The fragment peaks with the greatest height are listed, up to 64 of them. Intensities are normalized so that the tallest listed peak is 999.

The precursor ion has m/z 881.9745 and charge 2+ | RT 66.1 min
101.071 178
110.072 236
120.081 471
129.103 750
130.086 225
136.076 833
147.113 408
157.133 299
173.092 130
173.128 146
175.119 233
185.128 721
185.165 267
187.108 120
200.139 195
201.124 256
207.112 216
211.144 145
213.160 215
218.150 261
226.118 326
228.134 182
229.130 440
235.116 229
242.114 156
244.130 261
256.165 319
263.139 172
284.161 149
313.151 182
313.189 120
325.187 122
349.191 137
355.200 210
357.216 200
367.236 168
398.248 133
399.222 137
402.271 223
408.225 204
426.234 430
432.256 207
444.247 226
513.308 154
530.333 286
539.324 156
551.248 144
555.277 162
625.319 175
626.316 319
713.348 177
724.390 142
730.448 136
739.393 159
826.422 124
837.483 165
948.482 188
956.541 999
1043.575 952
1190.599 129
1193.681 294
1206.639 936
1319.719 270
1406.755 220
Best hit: IAATSLYSPESIQAIAK, probability 0.90
Modified residues: none | Chemical formula: C79H131N19O26 | Theoretical neutral mass: 1761.9513 Da | Precursor error: -9.5 ppm | Bonds covered: 12 of 16 | Source protein: D-beta-hydroxybutyrate dehydrogenase, mitochondrial (BDH1, Q02338) | Precursor neutral mass: 1761.934 Da | Stretches of unproven order: I1-A2, P9-E10, S11-I12, A14-I15
Peak assignments: imm. Q 101.071 | y1-H2O 129.103 | y1-NH3 130.086 | imm. Y 136.076 | y1 147.113 | a2 157.133 | int. AT 173.092 | b2 185.128 | y2-H2O 200.139 | y2-NH3 201.124 | y2 218.150 | int. AAT-H2O 226.118 | int. AAT 244.130 | b3 256.165 | int. IQA 313.189 | b4 357.216 | y4 402.271 | b5-H2O 426.234 | b5 444.247 | y5-NH3 513.308 | y5 530.333 | b6-H2O 539.324 | int. PESIQ 555.277 | int. PESIQA 626.316 | y7 730.448 | y9 956.541 | y10 1043.575 | y11 1206.639 | y12 1319.719 | y13 1406.755

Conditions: The biological material was derived from Homo sapiens. Sample details: material: liver tissue; method: LC-MS/MS, Q Exactive HF. Fragmentation used: HCD.